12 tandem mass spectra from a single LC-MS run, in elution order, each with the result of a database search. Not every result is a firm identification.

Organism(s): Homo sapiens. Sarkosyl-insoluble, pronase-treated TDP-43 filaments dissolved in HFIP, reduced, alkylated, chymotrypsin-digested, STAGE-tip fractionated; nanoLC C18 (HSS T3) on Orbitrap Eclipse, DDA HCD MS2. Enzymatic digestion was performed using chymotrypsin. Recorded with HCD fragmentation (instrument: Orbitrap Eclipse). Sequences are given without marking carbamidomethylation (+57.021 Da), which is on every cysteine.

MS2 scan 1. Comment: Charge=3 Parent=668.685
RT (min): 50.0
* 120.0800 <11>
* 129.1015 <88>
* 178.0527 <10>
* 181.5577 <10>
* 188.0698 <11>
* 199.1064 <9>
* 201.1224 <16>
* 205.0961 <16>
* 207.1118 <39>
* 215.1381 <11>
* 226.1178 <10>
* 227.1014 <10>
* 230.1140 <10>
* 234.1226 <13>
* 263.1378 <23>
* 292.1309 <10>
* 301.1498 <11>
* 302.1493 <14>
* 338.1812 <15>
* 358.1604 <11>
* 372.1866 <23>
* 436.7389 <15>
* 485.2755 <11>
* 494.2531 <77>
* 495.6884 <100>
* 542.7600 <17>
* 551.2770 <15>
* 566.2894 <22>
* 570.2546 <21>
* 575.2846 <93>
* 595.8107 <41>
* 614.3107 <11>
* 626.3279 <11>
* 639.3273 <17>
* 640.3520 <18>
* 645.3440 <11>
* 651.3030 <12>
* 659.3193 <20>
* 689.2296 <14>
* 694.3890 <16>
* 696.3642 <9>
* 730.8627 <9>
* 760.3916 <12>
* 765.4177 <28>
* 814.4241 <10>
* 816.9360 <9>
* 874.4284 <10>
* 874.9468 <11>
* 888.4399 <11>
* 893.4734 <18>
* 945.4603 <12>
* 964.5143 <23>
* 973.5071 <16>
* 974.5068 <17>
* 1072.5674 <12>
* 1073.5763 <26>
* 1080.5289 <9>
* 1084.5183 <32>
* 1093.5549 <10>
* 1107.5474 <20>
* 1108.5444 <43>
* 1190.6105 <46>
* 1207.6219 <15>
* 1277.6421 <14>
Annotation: 120.08 (b3-H2O++); 338.18 (y2); 358.16 (int DIE); 372.19 (b4); 485.28 (b5); 566.29 (y4); 595.81 (y10++); 614.31 (b6); 639.33 (y11++); 694.39 (y5); 760.39 (y13++); 765.42 (y6); 814.42 (b8); 816.94 (y14++); 893.47 (y7); 964.51 (y8); 1093.55 (y9); 1190.61 (y10); 1277.64 (y11)
Call: GAKDIELSPEAQAKIDRY [confident]
Modified residues: none | Elemental formula: C87H142N24O30 | Monoisotopic mass: 2003.0324 Da

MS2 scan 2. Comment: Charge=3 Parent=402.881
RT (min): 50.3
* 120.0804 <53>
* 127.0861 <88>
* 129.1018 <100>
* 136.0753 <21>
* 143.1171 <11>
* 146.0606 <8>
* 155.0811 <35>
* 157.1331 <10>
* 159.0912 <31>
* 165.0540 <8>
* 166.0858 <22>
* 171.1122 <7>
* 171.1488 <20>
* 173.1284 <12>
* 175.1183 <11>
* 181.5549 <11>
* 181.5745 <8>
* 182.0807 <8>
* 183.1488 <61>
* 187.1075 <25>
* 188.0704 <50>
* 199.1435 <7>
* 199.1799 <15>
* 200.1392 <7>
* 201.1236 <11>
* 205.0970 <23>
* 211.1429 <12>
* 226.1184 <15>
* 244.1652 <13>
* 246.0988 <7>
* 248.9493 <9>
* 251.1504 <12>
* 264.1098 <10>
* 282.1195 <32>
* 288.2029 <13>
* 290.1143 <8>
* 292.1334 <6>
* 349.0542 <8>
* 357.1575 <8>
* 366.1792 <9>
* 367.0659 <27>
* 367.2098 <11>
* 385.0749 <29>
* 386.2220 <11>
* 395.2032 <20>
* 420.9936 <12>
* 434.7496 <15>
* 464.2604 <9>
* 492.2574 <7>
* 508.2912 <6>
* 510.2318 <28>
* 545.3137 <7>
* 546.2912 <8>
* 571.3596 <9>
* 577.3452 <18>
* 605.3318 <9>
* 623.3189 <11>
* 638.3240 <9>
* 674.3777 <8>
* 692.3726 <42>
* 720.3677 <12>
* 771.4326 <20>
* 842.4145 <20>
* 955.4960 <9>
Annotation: 127.09 (a2); 155.08 (b2); 159.09 (W immonium); 205.10 (y1); 842.41 (y7); 955.50 (y8)
Call: GPPIGSHLDKW [fairly confident]
Modified residues: none | Elemental formula: C56H83N15O15 | Monoisotopic mass: 1205.6193 Da

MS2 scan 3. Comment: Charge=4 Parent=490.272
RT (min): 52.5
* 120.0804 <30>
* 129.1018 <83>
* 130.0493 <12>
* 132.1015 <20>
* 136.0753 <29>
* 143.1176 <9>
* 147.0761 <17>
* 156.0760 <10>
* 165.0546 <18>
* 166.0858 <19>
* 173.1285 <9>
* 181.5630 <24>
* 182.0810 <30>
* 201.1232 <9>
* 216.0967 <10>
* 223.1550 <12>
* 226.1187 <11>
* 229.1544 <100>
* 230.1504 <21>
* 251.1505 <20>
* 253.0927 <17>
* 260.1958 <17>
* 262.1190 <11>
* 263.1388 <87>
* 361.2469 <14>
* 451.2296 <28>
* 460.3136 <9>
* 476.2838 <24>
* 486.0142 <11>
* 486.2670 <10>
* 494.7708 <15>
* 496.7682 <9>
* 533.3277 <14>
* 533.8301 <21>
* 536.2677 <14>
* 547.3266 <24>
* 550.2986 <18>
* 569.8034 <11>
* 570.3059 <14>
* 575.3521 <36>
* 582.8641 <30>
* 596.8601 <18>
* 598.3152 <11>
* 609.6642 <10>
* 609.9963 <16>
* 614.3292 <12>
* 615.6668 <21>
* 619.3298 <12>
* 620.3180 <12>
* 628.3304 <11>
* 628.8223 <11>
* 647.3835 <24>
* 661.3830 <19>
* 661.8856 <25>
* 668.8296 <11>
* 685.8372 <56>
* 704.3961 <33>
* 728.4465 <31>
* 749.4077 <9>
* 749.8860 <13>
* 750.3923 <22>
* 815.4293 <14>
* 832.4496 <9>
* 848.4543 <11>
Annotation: 132.10 (y1); 216.10 (a2); 260.20 (y2); 361.25 (y3); 460.31 (y4); 486.01 (p-NH3++++); 486.27 (p-NH3++++ isotope); 536.27 (b9++); 609.66 (b16+++); 610.00 (b16+++ isotope); 619.33 (b11-H2O++); 628.33 (b11++); 685.84 (b12++); 749.89 (b13++); 750.39 (b13++ isotope)
Call: NEGERVRTELADKVTKL [fairly confident]
Modified residues: none | Elemental formula: C82H144N26O29 | Monoisotopic mass: 1957.0593 Da

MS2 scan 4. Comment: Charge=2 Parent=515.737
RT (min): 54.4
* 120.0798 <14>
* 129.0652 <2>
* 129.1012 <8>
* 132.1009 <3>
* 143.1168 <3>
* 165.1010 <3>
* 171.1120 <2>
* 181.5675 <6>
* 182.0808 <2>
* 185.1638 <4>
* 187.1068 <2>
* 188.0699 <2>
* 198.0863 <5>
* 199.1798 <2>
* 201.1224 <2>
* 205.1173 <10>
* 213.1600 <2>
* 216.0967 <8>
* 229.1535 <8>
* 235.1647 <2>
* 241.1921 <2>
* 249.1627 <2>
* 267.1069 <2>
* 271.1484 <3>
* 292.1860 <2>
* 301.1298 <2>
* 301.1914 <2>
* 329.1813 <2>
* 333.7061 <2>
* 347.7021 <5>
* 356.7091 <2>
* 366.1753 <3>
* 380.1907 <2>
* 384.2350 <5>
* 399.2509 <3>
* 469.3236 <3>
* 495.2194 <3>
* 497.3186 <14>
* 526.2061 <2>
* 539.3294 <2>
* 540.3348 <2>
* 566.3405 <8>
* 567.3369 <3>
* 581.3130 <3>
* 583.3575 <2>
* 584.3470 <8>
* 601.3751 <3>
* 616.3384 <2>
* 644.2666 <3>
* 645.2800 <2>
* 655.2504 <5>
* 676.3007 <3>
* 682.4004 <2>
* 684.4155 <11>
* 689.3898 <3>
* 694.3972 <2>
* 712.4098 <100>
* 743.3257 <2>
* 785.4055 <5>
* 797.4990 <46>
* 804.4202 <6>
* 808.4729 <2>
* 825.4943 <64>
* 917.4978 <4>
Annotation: 120.08 (F immonium); 132.10 (y1); 229.15 (y2)
Call: FCDIHEPL [leaning]

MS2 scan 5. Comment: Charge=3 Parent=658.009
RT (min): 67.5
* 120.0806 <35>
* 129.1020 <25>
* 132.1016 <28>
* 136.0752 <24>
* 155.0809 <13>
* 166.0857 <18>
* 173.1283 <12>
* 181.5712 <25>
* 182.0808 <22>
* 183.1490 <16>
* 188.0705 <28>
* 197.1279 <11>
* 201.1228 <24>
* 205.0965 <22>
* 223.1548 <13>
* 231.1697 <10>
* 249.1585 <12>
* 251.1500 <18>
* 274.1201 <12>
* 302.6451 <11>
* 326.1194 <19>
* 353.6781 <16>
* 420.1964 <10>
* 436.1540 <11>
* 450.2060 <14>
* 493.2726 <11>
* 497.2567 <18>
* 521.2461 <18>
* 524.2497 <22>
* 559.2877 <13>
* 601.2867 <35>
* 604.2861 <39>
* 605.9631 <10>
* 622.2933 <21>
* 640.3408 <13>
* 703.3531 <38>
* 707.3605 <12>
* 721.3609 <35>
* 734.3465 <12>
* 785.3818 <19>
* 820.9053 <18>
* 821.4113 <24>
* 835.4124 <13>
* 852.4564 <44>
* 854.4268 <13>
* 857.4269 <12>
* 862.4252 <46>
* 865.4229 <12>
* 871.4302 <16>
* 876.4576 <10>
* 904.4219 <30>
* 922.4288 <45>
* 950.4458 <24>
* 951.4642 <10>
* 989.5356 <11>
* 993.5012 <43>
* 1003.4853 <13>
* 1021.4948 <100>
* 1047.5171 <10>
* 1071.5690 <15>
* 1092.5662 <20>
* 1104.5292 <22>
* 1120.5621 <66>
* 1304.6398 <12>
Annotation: 132.10 (y1); 136.08 (Y immonium); 231.17 (y2); 450.21 (int PSHQ); 521.25 (int PSHQA); 622.29 (int PSHQAT); 721.36 (b13++); 734.35 (b6); 785.38 (b14++); 820.91 (b15++); 821.41 (b15++ isotope); 852.46 (y8); 862.43 (b16-H2O++); 871.43 (b16++); 904.42 (b8-H2O); 922.43 (b8); 993.50 (a9); 1003.49 (b9-H2O); 1021.49 (b9); 1092.57 (a10); 1120.56 (b10); 1304.64 (b12)
Call: YEDRGITSVVPSHQATVL [confident]
Modified residues: none | Elemental formula: C86H138N24O29 | Monoisotopic mass: 1971.0062 Da

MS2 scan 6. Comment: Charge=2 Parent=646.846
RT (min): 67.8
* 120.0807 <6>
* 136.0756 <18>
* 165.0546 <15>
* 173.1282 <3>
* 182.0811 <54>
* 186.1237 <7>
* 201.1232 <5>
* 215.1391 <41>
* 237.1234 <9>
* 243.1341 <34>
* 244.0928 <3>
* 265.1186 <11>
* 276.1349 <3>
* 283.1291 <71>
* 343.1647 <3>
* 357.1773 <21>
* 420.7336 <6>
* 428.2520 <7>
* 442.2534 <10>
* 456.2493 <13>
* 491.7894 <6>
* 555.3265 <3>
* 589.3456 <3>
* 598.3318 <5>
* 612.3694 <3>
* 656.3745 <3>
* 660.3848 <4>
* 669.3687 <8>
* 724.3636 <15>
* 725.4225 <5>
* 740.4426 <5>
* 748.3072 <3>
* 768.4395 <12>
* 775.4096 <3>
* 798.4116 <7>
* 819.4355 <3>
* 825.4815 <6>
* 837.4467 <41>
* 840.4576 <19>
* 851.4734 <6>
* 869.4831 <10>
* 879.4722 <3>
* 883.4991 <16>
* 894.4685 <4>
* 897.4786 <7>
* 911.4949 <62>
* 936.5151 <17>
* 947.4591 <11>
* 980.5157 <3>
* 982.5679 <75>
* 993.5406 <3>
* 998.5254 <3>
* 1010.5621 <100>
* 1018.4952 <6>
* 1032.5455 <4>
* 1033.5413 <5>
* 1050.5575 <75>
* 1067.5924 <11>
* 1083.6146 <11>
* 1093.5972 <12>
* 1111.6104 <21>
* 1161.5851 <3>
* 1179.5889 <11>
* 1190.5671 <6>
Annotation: 136.08 (Y immonium); 173.13 (int VT-CO); 182.08 (y1); 201.12 (int VT); 215.14 (a2); 243.13 (b2); 244.09 (int EN); 265.12 (y2-H2O); 283.13 (y2); 357.18 (b3); 420.73 (b7++); 428.25 (a4); 456.25 (b4); 724.36 (y6); 819.44 (y7-H2O); 837.45 (y7); 840.46 (b7); 883.50 (a8); 894.47 (b8-NH3); 911.49 (b8); 936.52 (y8); 982.57 (a9); 993.54 (b9-NH3); 1010.56 (b9); 1032.55 (y9-H2O); 1033.54 (y9-NH3); 1050.56 (y9); 1083.61 (a10); 1093.60 (b10-H2O); 1111.61 (b10); 1161.59 (y10-H2O)
Call: LENVIRDAVTY [confident]
Modified residues: none | Elemental formula: C57H93N15O19 | Monoisotopic mass: 1291.6772 Da

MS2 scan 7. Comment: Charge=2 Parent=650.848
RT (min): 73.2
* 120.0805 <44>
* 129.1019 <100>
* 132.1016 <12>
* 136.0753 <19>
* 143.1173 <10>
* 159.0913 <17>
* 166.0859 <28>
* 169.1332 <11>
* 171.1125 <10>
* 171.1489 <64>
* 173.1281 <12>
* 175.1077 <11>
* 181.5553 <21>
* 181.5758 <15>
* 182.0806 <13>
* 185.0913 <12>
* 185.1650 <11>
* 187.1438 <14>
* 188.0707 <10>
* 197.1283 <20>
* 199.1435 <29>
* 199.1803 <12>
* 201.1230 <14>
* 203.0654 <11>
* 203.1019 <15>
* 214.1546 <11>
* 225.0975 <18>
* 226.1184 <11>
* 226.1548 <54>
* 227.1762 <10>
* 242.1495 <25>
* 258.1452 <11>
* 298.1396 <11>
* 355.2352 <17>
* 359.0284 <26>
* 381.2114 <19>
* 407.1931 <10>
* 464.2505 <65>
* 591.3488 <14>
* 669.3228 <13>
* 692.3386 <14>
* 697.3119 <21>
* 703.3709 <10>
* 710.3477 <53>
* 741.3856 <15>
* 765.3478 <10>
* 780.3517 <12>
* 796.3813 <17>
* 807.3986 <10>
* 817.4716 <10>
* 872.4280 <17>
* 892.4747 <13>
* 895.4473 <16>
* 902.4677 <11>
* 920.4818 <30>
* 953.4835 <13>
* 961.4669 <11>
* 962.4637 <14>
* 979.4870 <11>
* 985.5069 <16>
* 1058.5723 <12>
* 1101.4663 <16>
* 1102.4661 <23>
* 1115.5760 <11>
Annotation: 120.08 (F immonium); 166.09 (y1); 225.10 (b2); 258.15 (int SAV); 381.21 (y3); 591.35 (y5); 692.34 (b7-H2O); 710.35 (b7); 807.40 (b8); 902.47 (b9-H2O); 920.48 (b9)
Call: HSAVSLDPIKSF [fairly confident]
Modified residues: none | Elemental formula: C59H93N15O18 | Monoisotopic mass: 1299.6823 Da

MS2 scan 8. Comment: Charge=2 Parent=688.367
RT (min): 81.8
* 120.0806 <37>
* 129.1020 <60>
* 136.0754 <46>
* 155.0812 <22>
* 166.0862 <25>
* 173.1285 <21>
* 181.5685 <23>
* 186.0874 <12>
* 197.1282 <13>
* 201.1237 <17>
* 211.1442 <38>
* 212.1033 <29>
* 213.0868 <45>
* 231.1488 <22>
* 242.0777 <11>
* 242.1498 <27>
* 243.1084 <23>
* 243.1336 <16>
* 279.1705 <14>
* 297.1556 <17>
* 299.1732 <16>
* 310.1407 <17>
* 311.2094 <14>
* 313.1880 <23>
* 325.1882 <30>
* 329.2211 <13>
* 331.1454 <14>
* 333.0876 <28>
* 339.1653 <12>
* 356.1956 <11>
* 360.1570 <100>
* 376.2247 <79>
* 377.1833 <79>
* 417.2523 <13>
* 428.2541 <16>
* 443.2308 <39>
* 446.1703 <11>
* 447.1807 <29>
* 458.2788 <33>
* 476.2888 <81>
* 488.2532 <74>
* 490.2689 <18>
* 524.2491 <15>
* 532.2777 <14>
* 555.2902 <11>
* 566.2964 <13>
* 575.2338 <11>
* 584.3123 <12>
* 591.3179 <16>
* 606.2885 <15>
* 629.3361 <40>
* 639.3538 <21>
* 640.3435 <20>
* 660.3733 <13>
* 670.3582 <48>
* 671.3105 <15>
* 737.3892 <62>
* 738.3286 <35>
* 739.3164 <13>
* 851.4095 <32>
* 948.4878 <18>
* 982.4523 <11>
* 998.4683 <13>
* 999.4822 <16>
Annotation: 120.08 (F immonium); 136.08 (Y immonium); 173.13 (a2); 201.12 (b2); 242.15 (y2-H2O); 243.13 (y2-NH3); 297.16 (int PAQ); 310.14 (int PPD); 311.21 (b3-H2O); 313.19 (y3-H2O); 329.22 (b3); 428.25 (y4); 458.28 (b4-H2O); 476.29 (b4); 606.29 (int PPDPAQ); 629.34 (y11-NH3++); 639.35 (b5); 640.34 (y6); 737.39 (y7); 948.49 (b8)
Call: TVKFYPPDPAQL [fairly confident]
Modified residues: none | Elemental formula: C66H98N14O18 | Monoisotopic mass: 1374.7184 Da

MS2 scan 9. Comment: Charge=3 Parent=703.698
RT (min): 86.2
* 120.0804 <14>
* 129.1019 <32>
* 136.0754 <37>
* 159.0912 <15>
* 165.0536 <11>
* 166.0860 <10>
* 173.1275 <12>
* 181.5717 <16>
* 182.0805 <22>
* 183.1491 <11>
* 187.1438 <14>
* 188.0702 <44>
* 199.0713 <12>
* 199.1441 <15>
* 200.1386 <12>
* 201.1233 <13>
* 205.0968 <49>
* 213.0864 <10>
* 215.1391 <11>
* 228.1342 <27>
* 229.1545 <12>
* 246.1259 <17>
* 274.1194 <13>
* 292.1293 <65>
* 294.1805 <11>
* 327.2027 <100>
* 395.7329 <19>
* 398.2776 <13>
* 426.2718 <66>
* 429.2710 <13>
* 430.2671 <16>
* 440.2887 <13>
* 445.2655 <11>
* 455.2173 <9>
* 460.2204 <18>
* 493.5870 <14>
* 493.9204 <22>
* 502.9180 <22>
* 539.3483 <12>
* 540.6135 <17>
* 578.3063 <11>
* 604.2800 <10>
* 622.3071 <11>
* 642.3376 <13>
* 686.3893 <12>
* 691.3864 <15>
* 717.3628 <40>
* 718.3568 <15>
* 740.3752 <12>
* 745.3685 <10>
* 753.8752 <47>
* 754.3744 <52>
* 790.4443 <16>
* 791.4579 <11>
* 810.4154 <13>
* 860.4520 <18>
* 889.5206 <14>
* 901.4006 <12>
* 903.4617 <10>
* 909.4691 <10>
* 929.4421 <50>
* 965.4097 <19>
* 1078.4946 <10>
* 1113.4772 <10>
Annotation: 159.09 (W immonium); 199.07 (b2-H2O); 205.10 (y1); 274.12 (y2-H2O); 292.13 (y2); 578.31 (int PKNTH); 604.28 (b6); 691.39 (int PKNTHI); 717.36 (b7); 745.37 (b14-NH3++); 753.88 (b14++); 754.37 (b14++ isotope); 810.42 (b15++); 929.44 (b9)
Call: DTAKGMLPDPKNTHIVVSW [fairly confident]
Modified residues: none | Elemental formula: C94H149N25O28S | Monoisotopic mass: 2108.0725 Da

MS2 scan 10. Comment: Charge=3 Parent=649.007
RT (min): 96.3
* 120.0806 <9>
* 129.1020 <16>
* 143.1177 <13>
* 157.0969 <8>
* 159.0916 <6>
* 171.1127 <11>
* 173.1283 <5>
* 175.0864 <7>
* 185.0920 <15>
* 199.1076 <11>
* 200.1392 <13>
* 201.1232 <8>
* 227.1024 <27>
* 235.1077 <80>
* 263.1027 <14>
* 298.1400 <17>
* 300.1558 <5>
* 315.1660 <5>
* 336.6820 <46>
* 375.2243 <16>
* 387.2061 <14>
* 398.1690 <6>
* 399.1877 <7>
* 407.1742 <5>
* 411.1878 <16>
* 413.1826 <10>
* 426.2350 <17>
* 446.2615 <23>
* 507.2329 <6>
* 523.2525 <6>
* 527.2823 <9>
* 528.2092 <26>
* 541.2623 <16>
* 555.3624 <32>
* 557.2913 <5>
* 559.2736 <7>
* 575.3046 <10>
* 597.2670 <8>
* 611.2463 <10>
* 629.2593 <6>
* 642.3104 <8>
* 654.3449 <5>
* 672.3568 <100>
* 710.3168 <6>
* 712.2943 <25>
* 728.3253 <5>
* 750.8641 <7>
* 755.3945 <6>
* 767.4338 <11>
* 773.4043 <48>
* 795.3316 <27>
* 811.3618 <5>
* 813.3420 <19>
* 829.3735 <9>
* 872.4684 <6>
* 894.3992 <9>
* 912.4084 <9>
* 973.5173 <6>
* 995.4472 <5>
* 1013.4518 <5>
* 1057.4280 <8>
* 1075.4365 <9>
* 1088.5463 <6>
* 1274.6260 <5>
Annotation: 143.12 (a2); 171.11 (b2); 300.16 (b3); 375.22 (y7-H2O++); 555.36 (y5); 767.43 (y7)
Call: AVELEVLDGHDPDPGRLL [tentative]

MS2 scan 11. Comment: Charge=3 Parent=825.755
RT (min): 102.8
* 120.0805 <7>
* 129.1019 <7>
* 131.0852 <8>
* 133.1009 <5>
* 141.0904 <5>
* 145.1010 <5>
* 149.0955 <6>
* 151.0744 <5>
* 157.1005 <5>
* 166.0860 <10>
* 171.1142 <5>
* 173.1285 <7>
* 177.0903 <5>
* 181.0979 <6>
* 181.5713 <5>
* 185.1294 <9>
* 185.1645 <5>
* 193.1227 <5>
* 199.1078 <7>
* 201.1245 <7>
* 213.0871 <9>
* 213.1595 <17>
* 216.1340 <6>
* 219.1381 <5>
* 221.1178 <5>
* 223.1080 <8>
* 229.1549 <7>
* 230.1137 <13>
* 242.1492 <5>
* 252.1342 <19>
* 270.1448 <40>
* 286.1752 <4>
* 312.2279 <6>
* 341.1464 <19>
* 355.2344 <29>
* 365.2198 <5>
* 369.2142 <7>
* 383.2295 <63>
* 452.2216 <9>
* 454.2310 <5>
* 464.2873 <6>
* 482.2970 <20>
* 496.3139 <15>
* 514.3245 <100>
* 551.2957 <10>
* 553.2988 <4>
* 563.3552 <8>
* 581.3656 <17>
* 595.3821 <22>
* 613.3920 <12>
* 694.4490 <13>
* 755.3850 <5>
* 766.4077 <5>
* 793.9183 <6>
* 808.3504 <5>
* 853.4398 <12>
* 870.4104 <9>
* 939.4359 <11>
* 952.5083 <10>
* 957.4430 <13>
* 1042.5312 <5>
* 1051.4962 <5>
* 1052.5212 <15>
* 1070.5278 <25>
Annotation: 120.08 (F immonium); 166.09 (y1); 173.13 (a2); 201.12 (b2); 223.11 (y2); 341.15 (int PDQ); 452.22 (b5); 454.23 (int LPDQ); 551.30 (b6); 553.30 (int PDQLV); 755.39 (b8); 766.41 (y7); 853.44 (y8); 870.41 (b9); 939.44 (b10-H2O); 952.51 (y9); 957.44 (b10); 1042.53 (a11); 1052.52 (b11-H2O); 1070.53 (b11)
Call: SLGGHVGFDSLPDQLVSKSVTQGF [confident]
Modified residues: none | Elemental formula: C110H171N29O36 | Monoisotopic mass: 2474.2442 Da

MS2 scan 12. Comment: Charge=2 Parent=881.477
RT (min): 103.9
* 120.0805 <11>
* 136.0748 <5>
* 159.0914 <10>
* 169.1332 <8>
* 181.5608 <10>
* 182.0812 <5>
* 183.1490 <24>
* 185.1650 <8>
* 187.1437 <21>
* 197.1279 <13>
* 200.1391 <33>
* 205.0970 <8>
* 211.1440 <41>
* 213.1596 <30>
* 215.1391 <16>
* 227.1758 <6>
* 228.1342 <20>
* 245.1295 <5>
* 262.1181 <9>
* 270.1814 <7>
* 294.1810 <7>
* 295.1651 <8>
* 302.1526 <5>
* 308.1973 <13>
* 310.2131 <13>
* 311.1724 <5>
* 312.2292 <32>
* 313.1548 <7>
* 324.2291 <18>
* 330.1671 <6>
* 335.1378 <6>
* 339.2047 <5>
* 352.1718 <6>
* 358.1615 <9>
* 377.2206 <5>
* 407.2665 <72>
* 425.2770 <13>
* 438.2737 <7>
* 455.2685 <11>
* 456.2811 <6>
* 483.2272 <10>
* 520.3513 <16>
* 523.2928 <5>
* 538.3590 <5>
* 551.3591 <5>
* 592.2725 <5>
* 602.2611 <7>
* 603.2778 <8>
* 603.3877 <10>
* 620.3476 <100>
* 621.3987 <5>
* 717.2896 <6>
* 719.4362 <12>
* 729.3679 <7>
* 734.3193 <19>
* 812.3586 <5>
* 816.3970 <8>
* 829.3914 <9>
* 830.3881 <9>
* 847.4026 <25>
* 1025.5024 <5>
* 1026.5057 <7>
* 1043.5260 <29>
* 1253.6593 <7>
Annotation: 136.07 (Y immonium); 182.08 (y1); 200.14 (a2); 228.13 (b2); 294.18 (int PVP); 295.17 (y2); 302.15 (int GML); 310.21 (int LPV); 324.23 (int PLL); 407.27 (int LPVP); 425.28 (int PLLT); 520.35 (int PVPLL); 538.36 (int PLLTI); 603.28 (b7); 621.40 (int PVPLLT); 717.29 (b8-NH3); 719.44 (y6); 734.32 (b8); 829.39 (b9-H2O); 830.39 (b9-H2O isotope); 847.40 (b9); 1025.50 (b11-H2O); 1026.51 (b11-NH3); 1043.53 (b11); 1253.66 (b13)
Call: NISSGSGMLPVPLLTIY [confident]
Modified residues: none | Elemental formula: C80H132N18O24S | Monoisotopic mass: 1760.9383 Da